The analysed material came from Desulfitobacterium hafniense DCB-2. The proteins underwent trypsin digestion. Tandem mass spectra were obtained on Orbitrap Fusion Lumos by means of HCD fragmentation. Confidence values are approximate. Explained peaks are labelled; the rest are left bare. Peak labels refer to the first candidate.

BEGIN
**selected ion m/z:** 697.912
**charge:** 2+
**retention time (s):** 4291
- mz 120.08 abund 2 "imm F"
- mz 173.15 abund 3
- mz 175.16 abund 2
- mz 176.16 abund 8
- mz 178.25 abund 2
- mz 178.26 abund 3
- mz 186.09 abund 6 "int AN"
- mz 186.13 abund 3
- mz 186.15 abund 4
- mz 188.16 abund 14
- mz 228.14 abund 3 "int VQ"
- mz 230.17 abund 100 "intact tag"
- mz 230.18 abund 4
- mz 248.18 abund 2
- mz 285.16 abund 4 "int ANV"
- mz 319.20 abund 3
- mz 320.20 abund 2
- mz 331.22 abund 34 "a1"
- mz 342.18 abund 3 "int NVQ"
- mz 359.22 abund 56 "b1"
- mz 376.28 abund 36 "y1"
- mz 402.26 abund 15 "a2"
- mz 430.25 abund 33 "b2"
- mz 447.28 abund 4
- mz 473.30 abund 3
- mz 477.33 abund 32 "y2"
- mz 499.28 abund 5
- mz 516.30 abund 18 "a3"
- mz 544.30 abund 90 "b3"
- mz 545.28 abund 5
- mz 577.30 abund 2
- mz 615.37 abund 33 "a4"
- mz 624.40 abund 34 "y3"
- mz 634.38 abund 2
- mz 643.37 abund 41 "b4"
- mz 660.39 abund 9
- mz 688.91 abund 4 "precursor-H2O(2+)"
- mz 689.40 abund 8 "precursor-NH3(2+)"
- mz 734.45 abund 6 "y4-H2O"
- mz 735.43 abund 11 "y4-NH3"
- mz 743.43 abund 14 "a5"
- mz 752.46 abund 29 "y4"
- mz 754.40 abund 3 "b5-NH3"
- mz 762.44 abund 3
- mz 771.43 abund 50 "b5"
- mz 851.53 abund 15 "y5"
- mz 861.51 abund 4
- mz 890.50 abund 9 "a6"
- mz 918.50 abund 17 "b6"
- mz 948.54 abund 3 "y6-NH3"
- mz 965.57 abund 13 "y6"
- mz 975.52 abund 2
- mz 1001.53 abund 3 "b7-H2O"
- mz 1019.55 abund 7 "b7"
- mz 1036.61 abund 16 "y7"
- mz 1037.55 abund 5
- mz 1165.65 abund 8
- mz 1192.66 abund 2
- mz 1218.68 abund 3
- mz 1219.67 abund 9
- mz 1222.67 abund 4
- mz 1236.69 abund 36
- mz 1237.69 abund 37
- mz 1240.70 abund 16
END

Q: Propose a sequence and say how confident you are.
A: [TMT6plex]-EANVQFTK[TMT6plex]
Confidence in the match: near certain

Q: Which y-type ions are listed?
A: y1, y2, y3, y4, y5, y6 and y7.

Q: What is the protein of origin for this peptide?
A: UvrB/UvrC protein (Dhaf_0387, B8G1T1), residues 10 to 17.

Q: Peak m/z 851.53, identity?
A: The ion y5 gives the peak at m/z 851.53; it corresponds to the last 5 residues (VQFTK), charge 1+.